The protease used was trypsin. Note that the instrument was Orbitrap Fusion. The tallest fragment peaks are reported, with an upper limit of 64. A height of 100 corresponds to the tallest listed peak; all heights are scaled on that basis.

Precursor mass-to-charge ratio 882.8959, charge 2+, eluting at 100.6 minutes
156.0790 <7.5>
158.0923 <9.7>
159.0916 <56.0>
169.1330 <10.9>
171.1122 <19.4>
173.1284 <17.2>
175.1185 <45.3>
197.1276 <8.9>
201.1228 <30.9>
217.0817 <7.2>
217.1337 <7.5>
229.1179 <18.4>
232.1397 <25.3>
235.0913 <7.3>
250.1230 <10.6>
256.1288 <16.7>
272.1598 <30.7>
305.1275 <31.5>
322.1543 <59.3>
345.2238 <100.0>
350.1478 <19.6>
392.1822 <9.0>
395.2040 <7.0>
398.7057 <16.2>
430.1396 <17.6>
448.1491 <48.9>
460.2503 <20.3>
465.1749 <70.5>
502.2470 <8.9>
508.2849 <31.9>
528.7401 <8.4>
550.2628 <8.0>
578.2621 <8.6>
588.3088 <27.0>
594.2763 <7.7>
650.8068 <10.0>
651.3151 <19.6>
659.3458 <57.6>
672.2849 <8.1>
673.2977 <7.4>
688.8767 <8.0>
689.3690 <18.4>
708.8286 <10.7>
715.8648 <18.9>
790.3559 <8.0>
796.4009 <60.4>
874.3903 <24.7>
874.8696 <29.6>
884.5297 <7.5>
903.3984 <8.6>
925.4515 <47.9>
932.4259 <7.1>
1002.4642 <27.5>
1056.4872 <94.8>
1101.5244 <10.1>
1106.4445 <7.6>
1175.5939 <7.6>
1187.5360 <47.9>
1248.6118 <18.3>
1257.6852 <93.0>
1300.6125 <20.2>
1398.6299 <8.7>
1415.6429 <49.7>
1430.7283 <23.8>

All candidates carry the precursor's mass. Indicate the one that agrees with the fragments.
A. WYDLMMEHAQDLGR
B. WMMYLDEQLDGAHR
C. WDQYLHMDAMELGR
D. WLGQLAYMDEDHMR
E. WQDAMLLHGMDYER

A. Ion matches (b and y): 20 for A, 4 for B, 3 for C, 1 for D and 1 for E.

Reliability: 0.99
Fragment annotation: y(1)-NH3 at 158.0923, imm W at 159.0916, internal LG at 171.1122, y(1) at 175.1185, internal DL-CO at 201.1228, internal DL at 229.1179, y(2) at 232.1397, a(2) at 322.1543, y(3) at 345.2238, b(2) at 350.1478, internal YDL at 392.1822, y(7)++ at 398.7057, y(4) at 460.2503, b(3) at 465.1749, y(9)++ at 528.7401, a(4) at 550.2628, b(4) at 578.2621, y(5) at 588.3088, y(10)++ at 594.2763, y(11)++ at 650.8068, y(6) at 659.3458, y(7) at 796.4009, parent-NH3++ at 874.3903, y(8) at 925.4515, y(9) at 1056.4872, b(8) at 1106.4445, y(10) at 1187.5360, y(11) at 1300.6125, y(12)-NH3 at 1398.6299, y(12) at 1415.6429